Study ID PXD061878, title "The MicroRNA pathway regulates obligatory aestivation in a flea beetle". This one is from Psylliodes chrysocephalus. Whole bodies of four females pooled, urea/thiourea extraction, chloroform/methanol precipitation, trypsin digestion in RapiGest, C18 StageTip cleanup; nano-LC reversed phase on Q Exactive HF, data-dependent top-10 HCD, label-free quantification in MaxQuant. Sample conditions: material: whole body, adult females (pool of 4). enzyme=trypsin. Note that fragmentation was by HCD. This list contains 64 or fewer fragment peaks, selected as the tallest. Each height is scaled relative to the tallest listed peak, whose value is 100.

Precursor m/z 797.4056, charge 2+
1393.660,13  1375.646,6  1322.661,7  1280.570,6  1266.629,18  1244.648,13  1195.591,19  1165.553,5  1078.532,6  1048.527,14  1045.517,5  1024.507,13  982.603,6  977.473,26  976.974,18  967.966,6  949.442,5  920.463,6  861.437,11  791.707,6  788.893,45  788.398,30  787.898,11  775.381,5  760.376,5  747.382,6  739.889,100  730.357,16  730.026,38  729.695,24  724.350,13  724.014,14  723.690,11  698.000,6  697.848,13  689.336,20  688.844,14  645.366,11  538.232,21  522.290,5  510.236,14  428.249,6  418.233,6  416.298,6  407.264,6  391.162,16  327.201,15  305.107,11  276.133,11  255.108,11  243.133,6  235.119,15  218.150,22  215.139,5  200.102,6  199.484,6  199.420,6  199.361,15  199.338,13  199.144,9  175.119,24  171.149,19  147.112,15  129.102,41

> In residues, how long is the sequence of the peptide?
Peptide length = 13 residues.

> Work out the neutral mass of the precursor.
The expression (m/z − 1.00728) × 2 evaluates to 1592.797 Da.

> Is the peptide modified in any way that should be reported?
Negative.

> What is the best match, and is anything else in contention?
DRANIYSELQQTR (very likely, 95%)

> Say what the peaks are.
175.119 is y1, 255.108 is b2-NH3, 645.366 is y5, 739.889 is y12++, 788.398 is precursor-H2O++, 788.893 is precursor-NH3++, 861.437 is y7, 949.442 is b8, 1024.507 is y8, 1322.661 is y11

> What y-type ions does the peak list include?
y1, y5, y7, y8, y11 and y12.

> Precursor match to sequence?
The calculated value is m/z 797.4026, and the resulting error is +3.7 ppm.

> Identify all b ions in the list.
b8.